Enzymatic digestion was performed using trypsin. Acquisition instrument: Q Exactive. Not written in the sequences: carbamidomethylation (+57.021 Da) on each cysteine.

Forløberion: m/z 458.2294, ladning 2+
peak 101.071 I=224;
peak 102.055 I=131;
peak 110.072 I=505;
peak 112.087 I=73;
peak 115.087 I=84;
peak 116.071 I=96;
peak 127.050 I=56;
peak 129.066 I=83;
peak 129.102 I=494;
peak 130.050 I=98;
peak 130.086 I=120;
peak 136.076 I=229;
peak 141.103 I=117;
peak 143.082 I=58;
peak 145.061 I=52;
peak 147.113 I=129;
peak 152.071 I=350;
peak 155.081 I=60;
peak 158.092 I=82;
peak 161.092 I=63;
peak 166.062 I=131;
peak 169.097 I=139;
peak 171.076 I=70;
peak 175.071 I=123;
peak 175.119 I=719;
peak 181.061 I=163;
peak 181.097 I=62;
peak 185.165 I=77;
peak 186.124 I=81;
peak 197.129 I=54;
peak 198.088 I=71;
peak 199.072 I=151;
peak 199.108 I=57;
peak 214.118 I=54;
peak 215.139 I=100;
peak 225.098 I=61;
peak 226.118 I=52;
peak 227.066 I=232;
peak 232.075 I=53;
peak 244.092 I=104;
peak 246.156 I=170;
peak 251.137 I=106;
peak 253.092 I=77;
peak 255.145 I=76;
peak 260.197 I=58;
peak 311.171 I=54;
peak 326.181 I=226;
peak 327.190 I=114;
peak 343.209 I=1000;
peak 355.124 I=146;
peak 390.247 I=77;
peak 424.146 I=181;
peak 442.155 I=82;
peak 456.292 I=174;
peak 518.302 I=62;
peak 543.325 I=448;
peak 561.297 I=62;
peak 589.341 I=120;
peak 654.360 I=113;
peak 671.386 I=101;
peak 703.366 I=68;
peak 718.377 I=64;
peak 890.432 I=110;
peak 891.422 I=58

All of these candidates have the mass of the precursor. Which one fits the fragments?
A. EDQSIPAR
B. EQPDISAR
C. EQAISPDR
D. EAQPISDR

A = EDQSIPAR. b and y ions matched in the spectrum: 6 for A, 3 for B, 1 for C and 1 for D.

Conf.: 99%
What each peak is: 175.119 y1 | 246.156 y2 | 343.209 y3 | 456.292 y4 | 543.325 y5 | 671.386 y6 | 158.092 y1-NH3 | 326.181 y3-NH3 | 654.360 y6-NH3 | 327.190 y6-H2O^2+ | 227.066 b2-H2O | 355.124 b3-H2O | 442.155 b4-H2O | 102.055 a1 | 101.071 immonium Q | 112.087 immonium R-NH3